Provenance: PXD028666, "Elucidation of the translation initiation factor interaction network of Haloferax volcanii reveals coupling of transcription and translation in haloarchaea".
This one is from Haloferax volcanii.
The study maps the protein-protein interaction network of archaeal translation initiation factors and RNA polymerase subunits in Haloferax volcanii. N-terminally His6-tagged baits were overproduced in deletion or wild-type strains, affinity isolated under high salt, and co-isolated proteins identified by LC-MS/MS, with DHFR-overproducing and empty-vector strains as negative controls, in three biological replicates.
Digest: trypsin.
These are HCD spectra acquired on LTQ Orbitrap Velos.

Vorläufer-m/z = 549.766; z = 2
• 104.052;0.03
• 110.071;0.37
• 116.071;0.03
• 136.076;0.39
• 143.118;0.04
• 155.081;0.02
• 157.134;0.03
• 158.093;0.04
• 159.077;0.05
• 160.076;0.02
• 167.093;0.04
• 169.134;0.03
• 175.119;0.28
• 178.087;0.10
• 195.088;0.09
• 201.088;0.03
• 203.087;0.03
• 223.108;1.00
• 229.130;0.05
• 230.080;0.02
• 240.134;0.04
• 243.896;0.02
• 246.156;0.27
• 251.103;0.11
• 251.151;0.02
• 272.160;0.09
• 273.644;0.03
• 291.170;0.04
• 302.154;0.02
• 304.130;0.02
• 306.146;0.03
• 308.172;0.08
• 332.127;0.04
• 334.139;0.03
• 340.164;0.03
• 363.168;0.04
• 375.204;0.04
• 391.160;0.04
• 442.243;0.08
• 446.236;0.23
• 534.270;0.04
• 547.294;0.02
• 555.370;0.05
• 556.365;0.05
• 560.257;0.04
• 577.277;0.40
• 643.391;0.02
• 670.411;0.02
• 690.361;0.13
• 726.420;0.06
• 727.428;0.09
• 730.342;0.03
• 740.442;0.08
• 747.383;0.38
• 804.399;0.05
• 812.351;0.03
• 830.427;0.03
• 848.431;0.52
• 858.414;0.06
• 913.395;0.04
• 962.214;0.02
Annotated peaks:
y1	175.12
y2	246.16
y4	446.24
y5	577.28
y6	690.36
y7	747.38
y8	848.43
b2	251.10
y1-17	158.09
y2-17	229.13
y8-18	830.43
b3-18	334.14
b4-18	391.16
a2	223.11
int. TG	159.08
int. AE	201.09
int. MA	203.09
int. TGL	272.16
int. GLM	302.15
int. MAE	332.13
M immonium	104.05
Y immonium	136.08
Rank 1: SYTGLMAEAR (99%)
Mods: none | Formula: C46H75N13O16S | Calculated mass: 1097.5175 Da | Share of listed intensity explained: 68% | Backbone bonds with an ion: 7 of 9 | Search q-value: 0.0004 | Observed mass: 1097.517 Da